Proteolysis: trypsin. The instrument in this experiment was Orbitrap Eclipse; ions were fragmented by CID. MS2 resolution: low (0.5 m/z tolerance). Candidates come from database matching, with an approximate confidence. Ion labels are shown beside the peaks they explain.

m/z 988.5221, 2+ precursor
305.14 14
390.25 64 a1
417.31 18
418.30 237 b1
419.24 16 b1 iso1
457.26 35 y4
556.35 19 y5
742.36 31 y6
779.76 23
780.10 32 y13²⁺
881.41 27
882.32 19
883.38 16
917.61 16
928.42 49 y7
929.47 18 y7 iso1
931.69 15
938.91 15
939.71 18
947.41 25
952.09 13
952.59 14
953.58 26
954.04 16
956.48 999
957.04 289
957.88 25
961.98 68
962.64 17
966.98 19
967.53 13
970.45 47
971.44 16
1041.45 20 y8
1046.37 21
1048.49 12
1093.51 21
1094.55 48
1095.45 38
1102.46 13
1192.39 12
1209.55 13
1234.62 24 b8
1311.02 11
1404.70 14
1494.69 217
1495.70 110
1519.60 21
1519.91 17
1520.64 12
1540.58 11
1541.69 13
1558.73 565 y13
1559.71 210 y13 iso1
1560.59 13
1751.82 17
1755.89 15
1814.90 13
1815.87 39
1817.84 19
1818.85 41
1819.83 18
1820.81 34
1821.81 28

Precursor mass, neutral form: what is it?
Result 1975.030 Da; calc: (m/z − 1.00728) × 2.

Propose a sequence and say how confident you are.
[TMTpro]-IPGSM[Oxidation]EIWWVGPQR [very strong]

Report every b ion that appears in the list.
b1 and b8.

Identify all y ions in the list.
y4, y5, y6, y7, y8 and y13.

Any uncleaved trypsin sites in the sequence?
Missed cleavages: none.